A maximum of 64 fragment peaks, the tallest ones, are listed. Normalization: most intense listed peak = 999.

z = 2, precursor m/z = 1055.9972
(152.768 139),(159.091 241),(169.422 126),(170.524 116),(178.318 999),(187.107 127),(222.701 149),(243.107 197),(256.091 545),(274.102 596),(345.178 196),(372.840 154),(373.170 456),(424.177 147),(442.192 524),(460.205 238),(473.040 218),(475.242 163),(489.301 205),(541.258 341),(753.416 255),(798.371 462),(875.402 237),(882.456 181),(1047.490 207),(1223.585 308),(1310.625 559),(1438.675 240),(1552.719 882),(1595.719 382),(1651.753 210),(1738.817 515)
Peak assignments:
- y4, 489.301
- y6 +TY, 753.416
- y7 +E, 882.456
- y9 +C(nem)L, 1223.585
- y10 +S, 1310.625
- y11 +Q, 1438.675
- y12 +N, 1552.719
- y14 +SV, 1738.817
- b3 +(ac)-SSG, 274.102
- b4 +V, 373.170
- b5 +S, 460.205
- b3-H2O, 256.091
- b5-H2O, 442.192
- b6-H2O, 541.258
- a4, 345.178
- prec-NH3^2, 1047.490
- internal VS, 187.107
- internal NQ, 243.107
Call: (ac)-SSGVSVNQSC(nem)LETYQTLK
Estimated probability: 99%
Elemental formula: C89H143N23O34S; Precursor mass error: -4.3 ppm; Share of listed intensity explained: 64%; Bonds covered: 10 of 17; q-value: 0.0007; Residues the ladder does not order: S1-G3, C10-L11, T13-Y14, Q15-K18

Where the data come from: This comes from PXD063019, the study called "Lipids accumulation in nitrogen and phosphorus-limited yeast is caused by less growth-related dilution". Species listed for the study: Yarrowia lipolytica and Rhodotorula toruloides. Experimental condition: strain: IFO0880; material: cells; method: label-free data-dependent acquisition, Orbitrap Fusion Lumos. The proteins underwent trypsin digestion. Fragmented using HCD.